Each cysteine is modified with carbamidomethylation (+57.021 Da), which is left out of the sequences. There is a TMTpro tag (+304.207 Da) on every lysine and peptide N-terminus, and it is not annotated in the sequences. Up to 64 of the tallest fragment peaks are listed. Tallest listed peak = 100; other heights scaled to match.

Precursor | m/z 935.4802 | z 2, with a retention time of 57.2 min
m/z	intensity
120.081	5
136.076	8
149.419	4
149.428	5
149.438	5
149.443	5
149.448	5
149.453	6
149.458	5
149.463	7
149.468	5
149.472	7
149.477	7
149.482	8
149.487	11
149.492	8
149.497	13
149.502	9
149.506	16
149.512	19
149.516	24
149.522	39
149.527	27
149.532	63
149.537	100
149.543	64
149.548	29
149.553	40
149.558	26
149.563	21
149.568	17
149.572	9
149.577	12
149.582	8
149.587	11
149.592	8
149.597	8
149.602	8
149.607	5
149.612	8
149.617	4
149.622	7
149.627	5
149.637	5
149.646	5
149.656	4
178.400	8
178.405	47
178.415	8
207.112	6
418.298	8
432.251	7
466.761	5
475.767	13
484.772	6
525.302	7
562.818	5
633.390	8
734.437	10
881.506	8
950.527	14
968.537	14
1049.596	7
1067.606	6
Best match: ISGATFSVGSGSVYAY
Match probability: 80%
Observed mass: 1868.946 Da
Assignments: immonium F = 120.08, immonium Y = 136.08, b1 = 418.30, b4 = 633.39, b5 = 734.44, b6 = 881.51, b7-H2O = 950.53, b7 = 968.54, b8-H2O = 1049.60, b8 = 1067.61

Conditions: The sample was taken from Homo sapiens. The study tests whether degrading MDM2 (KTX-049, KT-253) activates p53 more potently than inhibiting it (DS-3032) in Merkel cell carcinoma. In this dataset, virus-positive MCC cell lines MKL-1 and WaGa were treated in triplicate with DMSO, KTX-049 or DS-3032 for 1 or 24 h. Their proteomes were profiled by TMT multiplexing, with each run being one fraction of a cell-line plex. Digestion protease: trypsin. Mass spectrometer Orbitrap Fusion Lumos, fragmentation HCD.